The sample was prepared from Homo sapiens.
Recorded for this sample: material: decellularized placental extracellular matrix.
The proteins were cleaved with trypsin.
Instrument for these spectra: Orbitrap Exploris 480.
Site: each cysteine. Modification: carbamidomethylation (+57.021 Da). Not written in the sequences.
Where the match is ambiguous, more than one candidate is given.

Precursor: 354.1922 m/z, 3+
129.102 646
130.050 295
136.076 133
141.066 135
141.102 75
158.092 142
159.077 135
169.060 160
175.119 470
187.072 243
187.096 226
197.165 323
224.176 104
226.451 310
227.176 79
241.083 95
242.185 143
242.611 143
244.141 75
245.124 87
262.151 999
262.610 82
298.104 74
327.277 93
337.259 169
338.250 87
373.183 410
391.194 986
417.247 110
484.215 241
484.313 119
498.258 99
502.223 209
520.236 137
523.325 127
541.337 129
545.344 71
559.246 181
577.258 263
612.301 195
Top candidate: KLLEGEESR [secure]
Formula: C44H77N13O17
Calculated monoisotopic mass: 1059.5560 Da
Share of listed intensity explained: 65%
Cleavages seen: 6 of 8
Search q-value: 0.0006
Precursor neutral mass: 1059.555 Da
Peak identities:
mz,ion
158.09,y1-NH3
159.08,EG-CO internal
169.06,EG-H2O internal
175.12,y1
187.07,EG internal
187.10,y3-H2O 2+
224.18,b2-H2O
227.18,LL internal
242.19,b2
244.14,y2-H2O
245.12,y2-NH3
262.15,y2
327.28,a3
337.26,b3-H2O
373.18,y3-H2O
391.19,y3
484.31,b4
502.22,y4-H2O
520.24,y4
523.33,b5-H2O
541.34,b5
559.25,y5-H2O
577.26,y5